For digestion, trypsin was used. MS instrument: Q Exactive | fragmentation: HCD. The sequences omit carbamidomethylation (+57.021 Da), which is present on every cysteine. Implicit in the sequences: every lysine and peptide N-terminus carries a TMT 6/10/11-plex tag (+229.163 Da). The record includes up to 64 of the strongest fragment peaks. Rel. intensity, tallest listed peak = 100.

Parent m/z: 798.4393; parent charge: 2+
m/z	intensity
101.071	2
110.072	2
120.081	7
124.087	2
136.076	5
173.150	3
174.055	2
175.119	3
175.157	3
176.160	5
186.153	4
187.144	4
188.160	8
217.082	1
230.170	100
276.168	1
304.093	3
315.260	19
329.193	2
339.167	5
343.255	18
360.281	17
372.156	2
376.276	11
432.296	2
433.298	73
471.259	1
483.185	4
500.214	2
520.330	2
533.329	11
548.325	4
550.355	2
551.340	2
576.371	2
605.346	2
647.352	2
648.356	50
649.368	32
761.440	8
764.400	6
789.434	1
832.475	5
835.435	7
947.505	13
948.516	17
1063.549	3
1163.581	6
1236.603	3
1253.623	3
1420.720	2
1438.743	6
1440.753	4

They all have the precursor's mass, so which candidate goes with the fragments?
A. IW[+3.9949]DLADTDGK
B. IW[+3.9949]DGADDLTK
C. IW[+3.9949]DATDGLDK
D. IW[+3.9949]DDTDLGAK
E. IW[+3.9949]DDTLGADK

A
b and y ions with a match: 16 for A, 7 for B, 7 for C, 7 for D and 7 for E.

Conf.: 0.90
Peak labels:
376.276 y1
433.298 y2
548.325 y3
649.368 y4
764.400 y5
835.435 y6
948.516 y7
1063.549 y8
1253.623 y9
343.255 b1
533.329 b2
648.356 b3
761.440 b4
832.475 b5
947.505 b6
1163.581 b8
1236.603 y9-NH3
315.260 a1
789.434 precursor-H2O++
217.082 internal DT
230.170 cleaved tag